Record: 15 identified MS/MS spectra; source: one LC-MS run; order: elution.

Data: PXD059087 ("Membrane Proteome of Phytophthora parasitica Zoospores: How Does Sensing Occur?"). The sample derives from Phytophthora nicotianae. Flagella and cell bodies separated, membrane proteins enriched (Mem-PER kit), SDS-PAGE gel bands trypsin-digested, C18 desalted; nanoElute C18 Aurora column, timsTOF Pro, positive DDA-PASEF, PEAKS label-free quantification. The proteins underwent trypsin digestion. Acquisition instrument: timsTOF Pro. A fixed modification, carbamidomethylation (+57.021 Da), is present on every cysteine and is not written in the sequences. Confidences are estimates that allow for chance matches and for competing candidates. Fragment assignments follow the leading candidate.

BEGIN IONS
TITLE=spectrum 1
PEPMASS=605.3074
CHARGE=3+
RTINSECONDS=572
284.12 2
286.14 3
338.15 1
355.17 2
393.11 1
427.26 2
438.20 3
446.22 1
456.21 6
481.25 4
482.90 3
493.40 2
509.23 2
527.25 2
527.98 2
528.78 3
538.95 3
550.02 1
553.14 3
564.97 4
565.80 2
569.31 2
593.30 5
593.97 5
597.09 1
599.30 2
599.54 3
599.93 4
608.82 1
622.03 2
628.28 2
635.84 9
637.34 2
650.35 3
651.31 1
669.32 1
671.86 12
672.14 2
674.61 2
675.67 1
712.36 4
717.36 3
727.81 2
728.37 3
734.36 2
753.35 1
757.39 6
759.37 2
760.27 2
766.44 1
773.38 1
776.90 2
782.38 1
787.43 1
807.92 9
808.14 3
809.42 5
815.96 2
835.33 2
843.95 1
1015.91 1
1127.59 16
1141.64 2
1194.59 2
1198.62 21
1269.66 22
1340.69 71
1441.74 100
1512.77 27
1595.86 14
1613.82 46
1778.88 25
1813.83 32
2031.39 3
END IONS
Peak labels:
  528.78 y9^2
  1198.62 y11 +AA
  1269.66 y12 +A
  1340.69 y13 +A
  1441.74 y14 +T
  1512.77 y15 +A
  1613.82 y16 +T
  734.36 b15^2
  712.36 y14-18^2
  284.12 b3-18
  355.17 b4-18
  456.21 b5-18
  669.32 b8-18
  599.30 parent-18^3
Possible sequences:
* EATATAAAAQRPVDNAEK (firm, 99%)
PTMs: none
Molecular formula: C74H124N24O29
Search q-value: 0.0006
Measured neutral mass: 1812.900 Da

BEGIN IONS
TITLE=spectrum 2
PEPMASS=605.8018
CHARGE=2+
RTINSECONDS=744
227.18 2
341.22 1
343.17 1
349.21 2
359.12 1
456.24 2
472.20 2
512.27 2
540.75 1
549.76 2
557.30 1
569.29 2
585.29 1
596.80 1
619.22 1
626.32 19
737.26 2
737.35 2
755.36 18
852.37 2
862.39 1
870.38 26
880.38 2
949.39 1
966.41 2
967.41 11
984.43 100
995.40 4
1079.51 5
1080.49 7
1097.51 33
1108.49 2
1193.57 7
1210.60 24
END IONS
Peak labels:
  349.21 y3 +TTK
  512.27 y4 +Y
  569.29 y5 +G
  626.32 y6 +G
  755.36 y7 +E
  870.38 y8 +D
  984.43 y9 +N
  1097.51 y10 +L
  227.18 b2 +IL
  341.22 b3 +N
  456.24 b4 +D
  585.29 b5 +E
  862.39 b8 +GGY
  737.35 y7-18
  852.37 y8-18
  966.41 y9-18
  967.41 y9-17
  1079.51 y10-18
  1080.49 y10-17
  540.75 y10-17^2
  596.80 parent-18^2
  1210.60 parent
  359.12 int NDE
  472.20 int LNDE
Possible sequences:
* ILNDEGGYTTK (firm, 99%)
PTMs: none
Molecular formula: C52H83N13O20
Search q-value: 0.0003
Measured neutral mass: 1209.589 Da

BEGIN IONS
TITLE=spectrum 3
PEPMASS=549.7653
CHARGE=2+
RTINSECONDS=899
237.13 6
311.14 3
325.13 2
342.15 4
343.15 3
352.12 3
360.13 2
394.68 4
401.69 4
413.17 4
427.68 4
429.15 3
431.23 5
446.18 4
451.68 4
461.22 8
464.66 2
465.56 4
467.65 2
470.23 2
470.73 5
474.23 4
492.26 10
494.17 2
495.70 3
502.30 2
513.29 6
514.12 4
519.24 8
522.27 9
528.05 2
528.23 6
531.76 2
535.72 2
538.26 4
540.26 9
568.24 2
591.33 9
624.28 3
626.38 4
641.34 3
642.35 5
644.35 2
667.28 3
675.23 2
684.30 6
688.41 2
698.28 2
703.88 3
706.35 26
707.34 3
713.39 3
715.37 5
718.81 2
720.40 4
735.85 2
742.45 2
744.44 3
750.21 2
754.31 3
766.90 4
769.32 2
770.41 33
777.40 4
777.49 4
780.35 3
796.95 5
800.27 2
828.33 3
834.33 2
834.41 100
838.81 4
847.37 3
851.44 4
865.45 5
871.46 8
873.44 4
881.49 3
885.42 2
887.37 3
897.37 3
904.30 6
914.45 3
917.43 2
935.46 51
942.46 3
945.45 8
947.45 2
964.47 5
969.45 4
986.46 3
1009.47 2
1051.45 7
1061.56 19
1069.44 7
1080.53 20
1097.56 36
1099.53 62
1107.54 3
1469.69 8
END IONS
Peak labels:
  492.26 y4
  591.33 y5 +V
  706.35 y6 +D
  777.40 y7 +A
  834.41 y8 +G
  935.46 y9 +T
  754.31 b7
  713.39 y7-64
  770.41 y8-64
  237.13 a2
Possible sequences:
* YTGADVM[Oxidation]LGR (firm, 99%)
PTMs: oxidation on M7
Molecular formula: C46H75N13O16S
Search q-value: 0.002
Measured neutral mass: 1097.516 Da

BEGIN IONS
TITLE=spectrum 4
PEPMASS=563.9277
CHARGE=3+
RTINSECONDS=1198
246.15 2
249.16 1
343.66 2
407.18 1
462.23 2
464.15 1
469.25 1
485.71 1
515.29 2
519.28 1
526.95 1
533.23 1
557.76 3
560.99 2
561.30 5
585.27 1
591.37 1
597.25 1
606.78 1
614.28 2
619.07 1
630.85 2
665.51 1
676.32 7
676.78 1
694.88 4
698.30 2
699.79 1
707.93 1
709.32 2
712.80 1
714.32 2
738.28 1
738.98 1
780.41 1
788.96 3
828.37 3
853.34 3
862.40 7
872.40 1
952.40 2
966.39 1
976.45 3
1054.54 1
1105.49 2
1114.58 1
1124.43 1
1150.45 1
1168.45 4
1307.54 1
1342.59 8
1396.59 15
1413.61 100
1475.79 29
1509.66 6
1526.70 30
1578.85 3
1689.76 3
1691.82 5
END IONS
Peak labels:
  246.15 y2 +AR
  462.23 y4 +TD
  561.30 y5 +V
  676.32 y6 +D
  862.40 y7 +W
  976.45 y8 +N
  614.28 y10^2 +NH
  1342.59 y11 +D
  1413.61 y12 +A
  1526.70 y13 +L
  714.32 b6
  828.37 b7 +N
  1396.59 y12-17
  698.30 y12-18^2
  1509.66 y13-17
  249.16 a2
  1689.76 parent
Possible sequences:
* YLADNHNWDVTDAR (firm, 99%)
PTMs: none
Molecular formula: C73H104N22O25
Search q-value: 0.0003
Measured neutral mass: 1688.761 Da

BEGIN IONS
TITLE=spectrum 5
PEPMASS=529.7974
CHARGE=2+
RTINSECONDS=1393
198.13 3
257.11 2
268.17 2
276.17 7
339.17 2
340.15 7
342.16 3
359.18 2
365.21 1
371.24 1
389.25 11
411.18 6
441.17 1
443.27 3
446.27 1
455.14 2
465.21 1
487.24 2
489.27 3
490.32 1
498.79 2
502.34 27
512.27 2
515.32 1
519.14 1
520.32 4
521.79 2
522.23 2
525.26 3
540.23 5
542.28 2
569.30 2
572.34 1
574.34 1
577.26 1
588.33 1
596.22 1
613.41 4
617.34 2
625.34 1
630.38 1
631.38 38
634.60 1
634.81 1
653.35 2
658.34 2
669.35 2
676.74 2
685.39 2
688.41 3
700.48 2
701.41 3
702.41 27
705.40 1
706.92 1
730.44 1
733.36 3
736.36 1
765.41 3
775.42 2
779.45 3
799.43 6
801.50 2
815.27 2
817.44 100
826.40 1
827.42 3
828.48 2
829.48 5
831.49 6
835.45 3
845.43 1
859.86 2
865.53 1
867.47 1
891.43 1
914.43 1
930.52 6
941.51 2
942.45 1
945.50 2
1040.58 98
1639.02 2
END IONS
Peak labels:
  276.17 y2 +TR
  389.25 y3 +L
  502.34 y4 +I
  631.38 y5 +E
  702.41 y6 +A
  817.44 y7 +D
  930.52 y8 +I
  371.24 y3-18
  685.39 y6-17
  799.43 y7-18
  339.17 b3-18
  340.15 b3-17
  411.18 b4-17
  540.23 b5-17
  765.41 b7-18
Possible sequences:
* QIDAEILTR (firm, 99%)
PTMs: none
Molecular formula: C45H79N13O16
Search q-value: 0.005
Measured neutral mass: 1057.580 Da

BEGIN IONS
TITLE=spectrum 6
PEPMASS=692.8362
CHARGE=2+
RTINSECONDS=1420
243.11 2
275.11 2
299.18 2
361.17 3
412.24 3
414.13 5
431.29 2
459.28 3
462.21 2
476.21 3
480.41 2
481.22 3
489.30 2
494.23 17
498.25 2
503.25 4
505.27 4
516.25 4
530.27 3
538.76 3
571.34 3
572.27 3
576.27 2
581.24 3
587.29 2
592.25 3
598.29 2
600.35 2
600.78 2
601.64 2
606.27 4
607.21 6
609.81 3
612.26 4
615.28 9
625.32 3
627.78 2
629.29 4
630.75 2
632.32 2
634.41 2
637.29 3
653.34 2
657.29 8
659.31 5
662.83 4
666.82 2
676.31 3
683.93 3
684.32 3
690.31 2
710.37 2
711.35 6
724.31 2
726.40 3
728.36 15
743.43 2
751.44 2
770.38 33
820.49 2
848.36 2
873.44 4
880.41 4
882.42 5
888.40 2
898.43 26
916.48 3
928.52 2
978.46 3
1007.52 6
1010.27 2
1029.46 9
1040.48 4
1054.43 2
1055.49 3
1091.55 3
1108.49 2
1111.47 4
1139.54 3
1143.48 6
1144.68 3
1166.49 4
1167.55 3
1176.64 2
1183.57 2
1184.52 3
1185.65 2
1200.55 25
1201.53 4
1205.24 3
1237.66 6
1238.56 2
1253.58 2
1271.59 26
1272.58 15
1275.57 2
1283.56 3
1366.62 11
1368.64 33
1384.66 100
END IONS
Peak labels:
  494.23 y4
  657.29 y5 +Y
  770.38 y6 +L
  898.43 y7 +Q
  1029.46 y8 +M
  572.27 y9^2 +N
  1200.55 y10 +G
  600.78 y10^2
  1271.59 y11 +A
  615.28 b6
  728.36 b7 +L
  978.46 b9 +YS
  1238.56 b11 +ME
  476.21 y4-18
  880.41 y7-18
  592.25 y10-17^2
  1253.58 y11-18
  627.78 y11-17^2
  710.37 b7-18
  711.35 b7-17
  873.44 b8-18
  684.32 parent-17^2
  243.11 int AGN
Possible sequences:
* IAGNMQLYSMEK (firm, 99%)
PTMs: none
Molecular formula: C59H97N15O19S2
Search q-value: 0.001
Measured neutral mass: 1383.658 Da

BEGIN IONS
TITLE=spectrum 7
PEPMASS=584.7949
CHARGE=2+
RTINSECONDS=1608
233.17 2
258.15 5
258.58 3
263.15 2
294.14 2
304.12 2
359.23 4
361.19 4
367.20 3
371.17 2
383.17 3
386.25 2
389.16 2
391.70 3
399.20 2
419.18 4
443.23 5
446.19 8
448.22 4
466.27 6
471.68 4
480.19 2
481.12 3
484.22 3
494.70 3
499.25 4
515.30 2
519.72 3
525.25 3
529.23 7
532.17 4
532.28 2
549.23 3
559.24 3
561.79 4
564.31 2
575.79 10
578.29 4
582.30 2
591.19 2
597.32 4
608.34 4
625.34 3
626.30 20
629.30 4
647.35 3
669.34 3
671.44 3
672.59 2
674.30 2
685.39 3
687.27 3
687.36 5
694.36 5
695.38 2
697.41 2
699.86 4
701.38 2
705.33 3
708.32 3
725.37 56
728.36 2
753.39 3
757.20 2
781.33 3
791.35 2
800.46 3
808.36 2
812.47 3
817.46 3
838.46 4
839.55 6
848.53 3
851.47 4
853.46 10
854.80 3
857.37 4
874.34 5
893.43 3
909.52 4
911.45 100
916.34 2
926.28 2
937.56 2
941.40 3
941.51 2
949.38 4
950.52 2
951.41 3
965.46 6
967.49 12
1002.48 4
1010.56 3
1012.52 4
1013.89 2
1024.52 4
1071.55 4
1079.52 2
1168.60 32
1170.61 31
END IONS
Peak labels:
  367.20 y3 +YGK
  466.27 y4 +V
  626.30 y5 +C
  725.37 y6 +V
  911.45 y7 +W
  965.46 b8
  575.79 parent-18^2
  446.19 int WVC
  480.19 int CVYG
Possible sequences:
* TGVWVCVYGK (firm, 99%)
PTMs: only the fixed ones
Molecular formula: C54H81N13O14S
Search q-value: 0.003
Measured neutral mass: 1167.575 Da

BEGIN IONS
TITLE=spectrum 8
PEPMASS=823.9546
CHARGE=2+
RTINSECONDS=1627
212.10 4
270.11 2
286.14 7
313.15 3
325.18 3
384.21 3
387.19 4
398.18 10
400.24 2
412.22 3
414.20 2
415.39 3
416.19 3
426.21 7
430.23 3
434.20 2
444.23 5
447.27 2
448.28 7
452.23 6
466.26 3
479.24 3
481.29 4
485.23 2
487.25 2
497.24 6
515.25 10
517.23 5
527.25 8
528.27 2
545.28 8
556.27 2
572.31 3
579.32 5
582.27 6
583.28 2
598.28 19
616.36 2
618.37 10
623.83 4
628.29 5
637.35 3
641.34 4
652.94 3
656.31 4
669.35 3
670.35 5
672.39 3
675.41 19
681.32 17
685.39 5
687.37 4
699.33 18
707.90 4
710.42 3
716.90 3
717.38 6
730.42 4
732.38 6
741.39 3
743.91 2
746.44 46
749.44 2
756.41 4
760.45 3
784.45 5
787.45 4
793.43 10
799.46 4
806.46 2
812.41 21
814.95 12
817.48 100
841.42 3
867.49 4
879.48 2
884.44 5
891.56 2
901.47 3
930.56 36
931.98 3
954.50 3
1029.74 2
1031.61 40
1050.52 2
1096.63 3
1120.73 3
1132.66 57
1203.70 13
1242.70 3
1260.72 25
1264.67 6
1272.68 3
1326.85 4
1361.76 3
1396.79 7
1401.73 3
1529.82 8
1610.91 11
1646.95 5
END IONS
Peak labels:
  448.28 y4
  675.41 y7 +GGL
  746.44 y8 +A
  817.48 y9 +A
  930.56 y10 +I
  1031.61 y11 +T
  1132.66 y12 +T
  1203.70 y13 +A
  1260.72 y14 +G
  1361.76 y15 +T
  716.90 y16^2 +A
  286.14 b3 +VDA
  387.19 b4 +T
  515.25 b6 +GA
  901.47 b10
  799.46 y9-18
  400.24 y9-18^2
  1242.70 y14-18
  672.39 y15-18^2
  707.90 y16-18^2
  1529.82 y17-18
  598.28 b7-18
  699.33 b8-18
  812.41 b9-18
  954.50 b11-18
  487.25 a6
  814.95 parent-18^2
Possible sequences:
* VDATGATTIAAGGLTVTK (firm, 99%)
PTMs: none
Molecular formula: C70H123N19O26
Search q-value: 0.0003
Measured neutral mass: 1645.895 Da

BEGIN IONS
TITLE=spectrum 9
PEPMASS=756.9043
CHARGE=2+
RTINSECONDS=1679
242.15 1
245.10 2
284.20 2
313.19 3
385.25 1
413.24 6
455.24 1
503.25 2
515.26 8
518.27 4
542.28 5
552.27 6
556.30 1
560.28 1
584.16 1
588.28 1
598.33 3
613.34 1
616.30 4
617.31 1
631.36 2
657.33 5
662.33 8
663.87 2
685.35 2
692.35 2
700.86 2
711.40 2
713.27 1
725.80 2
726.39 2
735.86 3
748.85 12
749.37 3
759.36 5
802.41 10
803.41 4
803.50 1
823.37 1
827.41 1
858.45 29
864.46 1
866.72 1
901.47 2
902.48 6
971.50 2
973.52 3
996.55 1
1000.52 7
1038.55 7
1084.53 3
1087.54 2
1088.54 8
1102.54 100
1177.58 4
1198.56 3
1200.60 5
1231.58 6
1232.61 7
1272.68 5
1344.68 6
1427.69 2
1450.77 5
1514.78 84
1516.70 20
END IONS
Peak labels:
  518.27 y4
  802.41 y7 +GQV
  901.47 y8 +V
  1087.54 y10 +DA
  1200.60 y11 +L
  242.15 b2 +IQ
  313.19 b3 +A
  711.40 b7
Possible sequences:
* IQALDAVGQVDVER (good, 90%)
PTMs: none
Molecular formula: C64H109N19O23
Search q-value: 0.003
Measured neutral mass: 1511.794 Da

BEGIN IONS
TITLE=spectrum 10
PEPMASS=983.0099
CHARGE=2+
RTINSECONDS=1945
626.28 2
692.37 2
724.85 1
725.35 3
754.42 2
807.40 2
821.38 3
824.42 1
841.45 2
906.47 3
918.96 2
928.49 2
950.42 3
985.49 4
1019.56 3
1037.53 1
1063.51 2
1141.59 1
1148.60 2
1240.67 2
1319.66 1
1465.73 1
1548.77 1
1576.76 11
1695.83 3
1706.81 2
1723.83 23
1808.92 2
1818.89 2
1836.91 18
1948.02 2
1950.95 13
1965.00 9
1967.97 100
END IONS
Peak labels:
  754.42 y7
  841.45 y8 +S
  928.49 y9 +S
  1141.59 y11 +NV
  1240.67 y12 +V
  626.28 b5
  725.35 b6 +V
  824.42 b7 +V
  1037.53 b9 +NV
  1965.00 parent
Possible sequences:
* YADYLVVNVSSPNTPGLR (good, 90%)
PTMs: none
Molecular formula: C88H137N23O28
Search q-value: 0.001
Measured neutral mass: 1964.005 Da

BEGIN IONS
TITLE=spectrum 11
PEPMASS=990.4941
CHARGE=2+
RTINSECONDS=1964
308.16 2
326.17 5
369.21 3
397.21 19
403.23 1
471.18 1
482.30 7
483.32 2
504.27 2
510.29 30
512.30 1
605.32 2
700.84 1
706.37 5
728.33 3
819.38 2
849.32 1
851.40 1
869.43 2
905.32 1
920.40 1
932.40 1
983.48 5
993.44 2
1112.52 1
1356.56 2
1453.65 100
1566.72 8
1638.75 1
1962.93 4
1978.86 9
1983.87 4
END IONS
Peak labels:
  403.23 y3 +EVR
  504.27 y4 +T
  605.32 y5 +T
  706.37 y6 +T
  869.43 y7 +Y
  983.48 y9 +GG
  1112.52 y10 +E
  1453.65 y13 +PDE
  1566.72 y14 +I
  819.38 y15^2 +A
  326.17 b3-17
  397.21 b4-17
  510.29 b5-17
  851.40 b8-17
Possible sequences:
* QTIAIPDEEGGYTTTEVR (good, 90%)
PTMs: none
Molecular formula: C84H134N22O33
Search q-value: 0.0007
Measured neutral mass: 1978.974 Da

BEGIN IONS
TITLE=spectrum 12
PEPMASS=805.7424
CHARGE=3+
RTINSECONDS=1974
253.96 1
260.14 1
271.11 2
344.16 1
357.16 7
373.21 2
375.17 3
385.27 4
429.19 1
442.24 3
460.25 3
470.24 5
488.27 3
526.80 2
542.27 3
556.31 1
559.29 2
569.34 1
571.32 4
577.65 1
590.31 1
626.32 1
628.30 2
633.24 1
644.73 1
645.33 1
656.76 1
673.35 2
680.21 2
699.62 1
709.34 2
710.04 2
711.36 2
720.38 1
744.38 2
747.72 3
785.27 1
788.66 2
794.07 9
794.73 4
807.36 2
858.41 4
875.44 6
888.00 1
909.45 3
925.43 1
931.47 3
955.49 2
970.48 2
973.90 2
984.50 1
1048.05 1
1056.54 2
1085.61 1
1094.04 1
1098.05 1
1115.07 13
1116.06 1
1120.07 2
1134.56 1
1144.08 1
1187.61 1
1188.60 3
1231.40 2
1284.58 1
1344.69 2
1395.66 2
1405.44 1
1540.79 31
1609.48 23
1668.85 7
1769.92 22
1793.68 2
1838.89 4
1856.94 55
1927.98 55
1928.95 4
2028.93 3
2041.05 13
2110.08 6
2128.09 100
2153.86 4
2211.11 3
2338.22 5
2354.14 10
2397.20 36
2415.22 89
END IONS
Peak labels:
  984.50 y7
  1344.69 y11
  1540.79 y13 +PV
  1668.85 y14 +Q
  1769.92 y15 +T
  1856.94 y16 +S
  1927.98 y17 +A
  2041.05 y18 +I
  2128.09 y19 +S
  710.04 y19^3
  1115.07 y20^2 +T
  375.17 b3 +WTS
  559.29 b5 +IA
  875.44 b8 +STQ
  1838.89 y16-18
  955.49 y17-18^2
  2110.08 y19-18
  2211.11 y20-18
  357.16 b3-18
  470.24 b4-18
  628.30 b6-18
  858.41 b8-17
  260.14 a2
  2415.22 parent
  373.21 int TSIA
Possible sequences:
* WTSIASTQPVGTTTFEHWPIR (firm, 99%)
PTMs: none
Molecular formula: C111H163N29O32
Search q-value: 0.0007
Measured neutral mass: 2414.205 Da

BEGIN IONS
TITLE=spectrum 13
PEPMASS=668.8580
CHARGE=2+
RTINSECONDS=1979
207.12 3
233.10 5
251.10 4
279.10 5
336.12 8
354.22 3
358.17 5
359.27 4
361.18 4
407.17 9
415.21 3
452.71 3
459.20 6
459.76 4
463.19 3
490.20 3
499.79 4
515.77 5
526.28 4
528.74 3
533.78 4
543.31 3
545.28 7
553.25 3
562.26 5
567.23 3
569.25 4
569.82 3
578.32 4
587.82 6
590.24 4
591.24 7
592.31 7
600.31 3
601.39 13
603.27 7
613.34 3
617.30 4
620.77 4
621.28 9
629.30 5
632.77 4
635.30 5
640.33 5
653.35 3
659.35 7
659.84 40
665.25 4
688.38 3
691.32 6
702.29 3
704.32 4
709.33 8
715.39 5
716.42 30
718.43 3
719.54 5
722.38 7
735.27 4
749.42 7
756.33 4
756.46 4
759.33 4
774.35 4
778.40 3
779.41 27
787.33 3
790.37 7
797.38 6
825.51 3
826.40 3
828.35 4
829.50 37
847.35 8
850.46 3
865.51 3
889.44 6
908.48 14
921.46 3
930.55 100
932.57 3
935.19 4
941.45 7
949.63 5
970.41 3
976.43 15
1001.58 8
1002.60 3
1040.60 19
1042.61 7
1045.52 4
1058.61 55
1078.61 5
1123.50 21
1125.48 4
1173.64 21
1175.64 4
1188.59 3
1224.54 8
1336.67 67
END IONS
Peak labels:
  359.27 y3 +LVK
  601.39 y5 +EL
  716.42 y6 +D
  829.50 y7 +L
  930.55 y8 +T
  1001.58 y9 +A
  1058.61 y10 +G
  1173.64 y11 +D
  279.10 b2 +YD
  336.12 b3 +G
  621.28 b6 +ATL
  1040.60 y10-18
  578.32 y11-18^2
  490.20 b5-18
  603.27 b6-18
  847.35 b8-18
  251.10 a2
Possible sequences:
* YDGATLDELLVK (firm, 99%)
PTMs: none
Molecular formula: C60H97N13O21
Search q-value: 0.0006
Measured neutral mass: 1335.701 Da

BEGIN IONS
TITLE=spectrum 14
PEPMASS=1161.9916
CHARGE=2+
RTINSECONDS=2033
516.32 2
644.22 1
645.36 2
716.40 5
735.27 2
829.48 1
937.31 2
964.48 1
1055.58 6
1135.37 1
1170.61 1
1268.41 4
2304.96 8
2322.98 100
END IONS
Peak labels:
  516.32 y4
  645.36 y5 +E
  716.40 y6 +A
  829.48 y7 +L
  1055.58 y9 +PE
  1170.61 y10 +D
  937.31 b8
  1268.41 b11 +SED
  1135.37 b10-18
  2322.98 parent
Possible sequences:
* DCIDCASDSEDPELAEDILR (good, 90%)
PTMs: only the fixed ones
Molecular formula: C92H147N25O41S2
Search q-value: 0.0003
Measured neutral mass: 2321.969 Da

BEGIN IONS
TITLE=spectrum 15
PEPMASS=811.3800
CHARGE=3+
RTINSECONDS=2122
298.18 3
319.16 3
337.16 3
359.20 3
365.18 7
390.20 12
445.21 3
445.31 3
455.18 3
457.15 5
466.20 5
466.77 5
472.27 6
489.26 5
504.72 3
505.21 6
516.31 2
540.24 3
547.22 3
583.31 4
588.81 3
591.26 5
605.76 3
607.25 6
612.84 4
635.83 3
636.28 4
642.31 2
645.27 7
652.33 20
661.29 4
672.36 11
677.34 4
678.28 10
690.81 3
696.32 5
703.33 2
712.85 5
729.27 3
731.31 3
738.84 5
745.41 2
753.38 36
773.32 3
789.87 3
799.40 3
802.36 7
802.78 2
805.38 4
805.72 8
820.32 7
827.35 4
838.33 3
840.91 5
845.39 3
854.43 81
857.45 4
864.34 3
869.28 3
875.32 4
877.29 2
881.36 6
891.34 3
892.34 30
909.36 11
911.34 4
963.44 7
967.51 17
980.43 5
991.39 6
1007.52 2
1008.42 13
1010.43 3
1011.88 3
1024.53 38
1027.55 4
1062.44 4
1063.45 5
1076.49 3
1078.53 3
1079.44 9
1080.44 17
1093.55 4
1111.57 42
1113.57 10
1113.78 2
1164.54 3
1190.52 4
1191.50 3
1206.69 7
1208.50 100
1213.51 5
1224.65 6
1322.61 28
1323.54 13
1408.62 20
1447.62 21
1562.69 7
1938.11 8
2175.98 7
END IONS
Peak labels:
  319.16 y3 +DGK
  390.20 y4 +A
  489.26 y5 +V
  652.33 y6 +Y
  753.38 y7 +T
  854.43 y8 +T
  967.51 y9 +I
  1024.53 y10 +G
  1111.57 y11 +S
  1224.65 y12 +L
  612.84 y12^2
  677.34 y13^2 +E
  712.85 y14^2 +A
  678.28 b6
  838.33 b7 +C
  909.36 b8 +A
  1008.42 b9 +V
  1079.44 b10 +A
  1208.50 b11 +E
  1408.62 b13 +LS
  1007.52 y10-17
  1093.55 y11-18
  547.22 b5-17
  820.32 b7-18
  891.34 b8-18
  991.39 b9-17
  1062.44 b10-17
  1191.50 b11-17
  1447.62 b14-18
  337.16 a3
  881.36 a8
  980.43 a9
  805.38 parent-18^3
  805.72 parent-17^3
  1063.45 b10-17 M+1
Possible sequences:
* YNSAQNCAVAELSGITTYVADGK (firm, 99%)
PTMs: only the fixed ones
Molecular formula: C103H162N28O38S
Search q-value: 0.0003
Measured neutral mass: 2431.118 Da